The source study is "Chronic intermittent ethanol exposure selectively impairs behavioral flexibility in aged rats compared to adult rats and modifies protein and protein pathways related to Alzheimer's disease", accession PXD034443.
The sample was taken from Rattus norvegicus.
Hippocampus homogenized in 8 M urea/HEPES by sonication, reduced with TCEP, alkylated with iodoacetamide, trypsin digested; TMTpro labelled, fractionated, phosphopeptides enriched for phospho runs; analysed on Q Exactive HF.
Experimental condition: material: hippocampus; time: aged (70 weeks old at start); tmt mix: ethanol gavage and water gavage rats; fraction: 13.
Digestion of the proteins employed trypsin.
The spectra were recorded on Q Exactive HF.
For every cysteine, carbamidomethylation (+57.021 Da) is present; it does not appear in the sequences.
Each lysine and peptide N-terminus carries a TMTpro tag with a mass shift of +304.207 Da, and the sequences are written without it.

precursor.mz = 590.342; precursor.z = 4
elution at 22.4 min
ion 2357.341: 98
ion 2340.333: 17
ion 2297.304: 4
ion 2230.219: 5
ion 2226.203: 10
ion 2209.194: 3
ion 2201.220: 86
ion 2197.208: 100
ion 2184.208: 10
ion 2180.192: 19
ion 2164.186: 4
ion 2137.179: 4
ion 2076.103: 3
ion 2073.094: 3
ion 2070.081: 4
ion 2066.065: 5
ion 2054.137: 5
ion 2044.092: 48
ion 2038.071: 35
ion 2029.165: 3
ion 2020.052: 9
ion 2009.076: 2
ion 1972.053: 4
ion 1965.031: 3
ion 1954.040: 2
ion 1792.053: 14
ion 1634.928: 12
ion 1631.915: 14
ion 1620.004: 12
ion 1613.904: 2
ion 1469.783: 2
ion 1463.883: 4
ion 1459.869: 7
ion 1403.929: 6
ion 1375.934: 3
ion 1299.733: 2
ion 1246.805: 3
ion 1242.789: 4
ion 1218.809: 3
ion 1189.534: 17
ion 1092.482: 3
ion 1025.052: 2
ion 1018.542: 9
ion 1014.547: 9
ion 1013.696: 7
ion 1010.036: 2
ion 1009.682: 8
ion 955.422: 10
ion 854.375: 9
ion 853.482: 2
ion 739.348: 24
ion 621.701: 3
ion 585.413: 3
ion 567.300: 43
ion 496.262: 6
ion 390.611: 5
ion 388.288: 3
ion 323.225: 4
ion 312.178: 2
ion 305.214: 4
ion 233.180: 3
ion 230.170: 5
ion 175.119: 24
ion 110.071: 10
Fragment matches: 175.119 y1, 312.178 y2, 496.262 y4, 567.300 y5, 739.348 y7, 854.375 y8, 955.422 y9, 1092.482 y10, 1189.534 y11, 585.413 b2(2+), 390.611 b2(3+), 1403.929 b4, 1620.004 b6, 1792.053 b8, 621.701 b9(3+), 2029.165 b11-H2O, 1375.934 a4, 110.071 imm(H), 305.214 cleaved tag
Rank 1: KKPHTN[Deamidated]GDAPSHR (firm, 99%)
Molecular formula: C84[13C]21H171N25[15N]6O29; Matched intensity: 25%; Bond coverage: 9 of 12; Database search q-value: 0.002; Protein: TBC1 domain family, member 15 (Tbc1d15, F7EZ89); Position in protein: 108-120; Protein's organism: Rattus norvegicus; Order not shown by the fragments: K1-K2, G7-D8, P10-S11